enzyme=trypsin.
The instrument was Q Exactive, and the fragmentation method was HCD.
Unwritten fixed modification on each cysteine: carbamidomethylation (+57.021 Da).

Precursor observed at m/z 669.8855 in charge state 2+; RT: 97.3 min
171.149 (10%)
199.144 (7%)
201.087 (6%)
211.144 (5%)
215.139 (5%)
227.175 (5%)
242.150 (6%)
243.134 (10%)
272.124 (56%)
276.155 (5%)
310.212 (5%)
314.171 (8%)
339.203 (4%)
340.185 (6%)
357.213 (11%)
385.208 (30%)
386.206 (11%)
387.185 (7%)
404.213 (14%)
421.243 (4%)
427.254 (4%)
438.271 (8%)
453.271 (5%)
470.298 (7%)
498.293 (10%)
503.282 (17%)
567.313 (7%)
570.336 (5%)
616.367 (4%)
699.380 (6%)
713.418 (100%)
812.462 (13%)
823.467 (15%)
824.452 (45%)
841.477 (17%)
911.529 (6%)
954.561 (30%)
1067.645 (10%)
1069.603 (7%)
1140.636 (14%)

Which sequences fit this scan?
AAELLQPIVQEK
How sure: 99%
Close rivals: none found

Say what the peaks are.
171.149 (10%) [unknown]
199.144 (7%) [unknown]
201.087 (6%) [internal AE]
211.144 (5%) [internal PI]
215.139 (5%) [internal EL-CO]
227.175 (5%) [internal LL]
242.150 (6%) [internal LQ]
243.134 (10%) [internal EL]
272.124 (56%) [b3]
276.155 (5%) [y2]
310.212 (5%) [internal PIV]
314.171 (8%) [internal AEL]
339.203 (4%) [internal LQP]
340.185 (6%) [unknown]
357.213 (11%) [y6++]
385.208 (30%) [b4]
386.206 (11%) [y3-H2O]
387.185 (7%) [y3-NH3]
404.213 (14%) [y3]
421.243 (4%) [y7++]
427.254 (4%) [internal AELL]
438.271 (8%) [internal QPIV]
453.271 (5%) [unknown]
470.298 (7%) [a5]
498.293 (10%) [b5]
503.282 (17%) [y4]
567.313 (7%) [internal PIVQE]
570.336 (5%) [unknown]
616.367 (4%) [y5]
699.380 (6%) [unknown]
713.418 (100%) [y6]
812.462 (13%) [unknown]
823.467 (15%) [y7-H2O]
824.452 (45%) [y7-NH3]
841.477 (17%) [y7]
911.529 (6%) [unknown]
954.561 (30%) [y8]
1067.645 (10%) [y9]
1069.603 (7%) [unknown]
1140.636 (14%) [unknown]

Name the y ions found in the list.
y2, y3, y4, y5, y6, y7, y8 and y9.

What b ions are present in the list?
b3, b4 and b5.

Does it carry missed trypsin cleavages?
None present.

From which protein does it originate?
Glycine cleavage system H protein 5 (gcvH5, O66720), residues 132 to 143.